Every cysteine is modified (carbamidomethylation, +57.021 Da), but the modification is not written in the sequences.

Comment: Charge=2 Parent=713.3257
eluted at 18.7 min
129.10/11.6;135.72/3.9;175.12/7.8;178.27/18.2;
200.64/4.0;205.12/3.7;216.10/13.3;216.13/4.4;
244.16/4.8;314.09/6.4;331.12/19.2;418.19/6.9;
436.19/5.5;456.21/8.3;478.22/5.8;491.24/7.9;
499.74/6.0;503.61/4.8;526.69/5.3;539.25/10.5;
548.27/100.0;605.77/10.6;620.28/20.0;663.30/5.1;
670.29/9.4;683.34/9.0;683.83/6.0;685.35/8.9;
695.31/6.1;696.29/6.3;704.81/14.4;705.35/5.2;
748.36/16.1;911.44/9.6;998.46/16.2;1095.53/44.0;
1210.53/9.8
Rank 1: TNDPSYKENAMR, 99%
Modifications: none
Molecular formula: C58H92N18O22S
Precursor error: +1.0 ppm
Share of listed intensity explained: 65%
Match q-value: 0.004
From protein: UDP-glucuronosyltransferase (Ugt2b34, Q8K154)
Specificity: one end was not made by the enzyme
Order taken from the database: T1-N2, Y6-K7, N9-M11
Labelled peaks:
y1: 175.12
b2: 216.10
b3-NH3: 314.09
b3: 331.12
y4: 491.24
y8++: 499.74
y9-H2O++: 539.25
y9++: 548.27
y10++: 605.77
y5: 620.28
prec-NH3++: 704.81
y7: 911.44
y8: 998.46
y9: 1095.53
y10: 1210.53

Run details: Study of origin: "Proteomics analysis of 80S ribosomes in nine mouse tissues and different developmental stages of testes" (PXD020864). Material from Mus musculus was analysed. Sample details: material: liver; time: adult; extract: 80S ribosome (monosome) proteins. Protease: trypsin. The peptide ions were fragmented by HCD; the mass spectrometer was Orbitrap Fusion Lumos.